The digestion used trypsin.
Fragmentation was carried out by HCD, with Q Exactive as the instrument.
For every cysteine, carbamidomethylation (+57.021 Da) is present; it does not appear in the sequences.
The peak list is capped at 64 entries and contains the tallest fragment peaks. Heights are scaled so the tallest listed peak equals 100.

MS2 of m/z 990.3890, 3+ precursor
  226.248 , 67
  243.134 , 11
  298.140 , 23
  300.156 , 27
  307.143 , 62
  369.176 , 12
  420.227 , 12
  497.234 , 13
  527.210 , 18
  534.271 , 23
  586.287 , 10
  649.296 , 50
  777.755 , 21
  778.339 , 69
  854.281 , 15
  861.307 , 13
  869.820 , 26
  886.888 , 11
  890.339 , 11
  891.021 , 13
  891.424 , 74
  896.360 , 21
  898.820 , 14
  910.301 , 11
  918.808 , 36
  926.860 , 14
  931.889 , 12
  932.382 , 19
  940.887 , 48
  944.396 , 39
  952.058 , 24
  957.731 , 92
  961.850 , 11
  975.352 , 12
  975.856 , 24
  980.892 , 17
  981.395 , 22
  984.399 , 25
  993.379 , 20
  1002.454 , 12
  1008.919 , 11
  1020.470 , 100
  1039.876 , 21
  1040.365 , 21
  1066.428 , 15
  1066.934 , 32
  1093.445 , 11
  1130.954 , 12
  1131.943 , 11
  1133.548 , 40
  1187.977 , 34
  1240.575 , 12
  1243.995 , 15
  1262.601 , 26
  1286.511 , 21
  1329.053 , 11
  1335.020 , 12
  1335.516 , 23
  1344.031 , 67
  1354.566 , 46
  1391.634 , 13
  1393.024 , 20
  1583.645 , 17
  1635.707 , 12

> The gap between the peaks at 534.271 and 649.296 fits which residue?
The gap comes to 115.025. The residue that fits is aspartate (D), residue mass 115.027.

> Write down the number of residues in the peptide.
It contains 24 residues.

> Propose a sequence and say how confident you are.
AIDS(ph)QNEDEDHDEEEIELEDNICK (confident)

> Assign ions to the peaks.
| m/z | ion |
|---|---|
| 243.134 | EI internal |
| 300.156 | b_3 |
| 307.143 | y_2 |
| 369.176 | b_4-H3PO4 |
| 420.227 | y_3 |
| 497.234 | b_5-H3PO4 |
| 534.271 | y_4 |
| 649.296 | y_5 |
| 778.339 | y_6 |
| 854.281 | b_14++ |
| 869.820 | b_15-H3PO4++ |
| 886.888 | y_14++ |
| 891.424 | y_7 |
| 910.301 | b_15-NH3++ |
| 918.808 | b_15++ |
| 944.396 | y_15++ |
| 957.731 | prec-H3PO4+++ |
| 975.352 | b_16++ |
| 975.856 | b_16++ isotope |
| 1002.454 | y_8-H2O |
| 1008.919 | y_16++ |
| 1020.470 | y_8 |
| 1039.876 | b_17++ |
| 1066.428 | y_17++ |
| 1066.934 | y_17++ isotope |
| 1130.954 | y_18++ |
| 1133.548 | y_9 |
| 1187.977 | y_19++ |
| 1262.601 | y_10 |
| 1286.511 | y_21-H3PO4++ |
| 1335.516 | y_21++ |
| 1344.031 | y_22-H3PO4++ |
| 1391.634 | y_11 |
| 1393.024 | y_22++ |
| 1635.707 | y_13 |

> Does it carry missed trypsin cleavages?
None.

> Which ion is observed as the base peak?
The ion y_8 accounts for m/z 1020.470: the last 8 residues (ELEDNICK), charge 1+.

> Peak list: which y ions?
y2, y3, y4, y5, y6, y7, y8, y9, y10, y11, y13, y14, y15, y16, y17, y18, y19, y21 and y22.

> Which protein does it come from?
AAA-ATPase At5g57480 (At5g57480, Q9FKM3), residues 493 to 516; the same sequence is also encoded elsewhere (other genes: 1).